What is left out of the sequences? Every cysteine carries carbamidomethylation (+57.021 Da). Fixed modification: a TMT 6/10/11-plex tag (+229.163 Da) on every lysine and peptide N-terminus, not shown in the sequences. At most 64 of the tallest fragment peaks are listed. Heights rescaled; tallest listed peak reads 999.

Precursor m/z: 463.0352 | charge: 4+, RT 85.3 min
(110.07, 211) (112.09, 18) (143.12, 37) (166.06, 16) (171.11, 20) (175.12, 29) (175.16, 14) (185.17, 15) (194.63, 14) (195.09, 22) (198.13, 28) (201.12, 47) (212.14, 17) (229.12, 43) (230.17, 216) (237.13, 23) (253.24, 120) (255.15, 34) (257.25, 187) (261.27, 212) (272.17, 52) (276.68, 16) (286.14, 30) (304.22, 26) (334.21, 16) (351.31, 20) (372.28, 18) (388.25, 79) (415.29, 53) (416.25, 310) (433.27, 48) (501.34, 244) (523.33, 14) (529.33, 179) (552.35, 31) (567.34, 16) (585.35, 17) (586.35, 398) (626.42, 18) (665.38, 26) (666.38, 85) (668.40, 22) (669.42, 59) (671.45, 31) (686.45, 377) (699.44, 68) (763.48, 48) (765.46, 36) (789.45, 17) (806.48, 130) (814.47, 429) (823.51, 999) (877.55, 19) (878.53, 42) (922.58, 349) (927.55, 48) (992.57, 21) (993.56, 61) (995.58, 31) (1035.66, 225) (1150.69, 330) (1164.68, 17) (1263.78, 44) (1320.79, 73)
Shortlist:
1. WIGLDLVHGKPR - 99%
PTMs: only the fixed ones
Molecular formula: C81[13C]8H143N21[15N]2O19
Error: -1.2 ppm
Explained intensity: 80%
Taxon: Mus musculus
Neutral mass: 1848.112 Da
Order not shown by the fragments: G9-K10
Fragment annotation:
ion	m/z
immonium H	110.07
immonium R-NH3	112.09
internal-IG-CO	143.12
internal-IG	171.11
y1+	175.12
internal-HG	195.09
internal-LD-CO	201.12
internal-LD	229.12
cleaved tag	230.17
internal-VH	237.13
y2-NH3+	255.15
y2+	272.17
internal-GLD	286.14
a1+	388.25
b1+	416.25
a2+	501.34
b2+	529.33
internal-HGK	552.35
y8-NH3++	567.34
b3+	586.35
y4-NH3+	669.42
a4+	671.45
y4+	686.45
b4+	699.44
y5-NH3+	806.48
b5+	814.47
y5+	823.51
y6+	922.58
b6+	927.55
y7+	1035.66
y8+	1150.69
y9+	1263.78
y10+	1320.79

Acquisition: The sample comes from Mus musculus. Sample conditions: material: small intestinal organoids. The proteins had been digested by trypsin. The data come from Orbitrap Exploris 480.